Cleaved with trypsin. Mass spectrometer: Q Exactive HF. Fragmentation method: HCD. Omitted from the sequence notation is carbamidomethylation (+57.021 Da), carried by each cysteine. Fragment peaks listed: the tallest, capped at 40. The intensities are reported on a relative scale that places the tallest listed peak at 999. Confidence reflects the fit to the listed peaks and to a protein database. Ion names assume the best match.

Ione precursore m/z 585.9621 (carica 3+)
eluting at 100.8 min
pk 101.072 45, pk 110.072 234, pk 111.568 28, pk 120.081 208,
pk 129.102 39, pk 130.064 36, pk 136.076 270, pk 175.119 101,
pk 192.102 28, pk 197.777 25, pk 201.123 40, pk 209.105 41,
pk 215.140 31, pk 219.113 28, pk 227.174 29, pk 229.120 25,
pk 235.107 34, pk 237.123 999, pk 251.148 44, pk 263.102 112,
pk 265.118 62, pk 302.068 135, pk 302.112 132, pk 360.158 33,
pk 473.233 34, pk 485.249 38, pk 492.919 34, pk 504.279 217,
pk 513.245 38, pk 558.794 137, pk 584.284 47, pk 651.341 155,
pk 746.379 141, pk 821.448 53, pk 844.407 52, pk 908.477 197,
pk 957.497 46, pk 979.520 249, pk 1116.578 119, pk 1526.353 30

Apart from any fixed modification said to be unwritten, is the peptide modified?
No modification to report.

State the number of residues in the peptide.
Residue count: 15.

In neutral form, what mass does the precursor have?
Using (m/z − 1.00728) × 3, the mass is 1754.864 Da.

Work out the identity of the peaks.
y(1) +R	175.119
y(4) +SIE	504.279
y(5) +F	651.341
y(7) +GL	821.448
y(8) +S	908.477
y(9) +A	979.520
y(10) +H	1116.578
y(10)++	558.794
y(13)++ +DFL	746.379
b(2) +TY	265.118
a(2)	237.123
internal SI	201.123
internal HA	209.105
internal FS	235.107
internal LH	251.148
internal DF	263.102
internal DFLH	513.245
immonium H	110.072
immonium F	120.081
immonium Y	136.076

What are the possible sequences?
TYDFLHASGLFSIER (0.99)

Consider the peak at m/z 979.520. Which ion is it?
For m/z 979.520, the assignment is y(9): the last 9 residues (ASGLFSIER), charge 1+.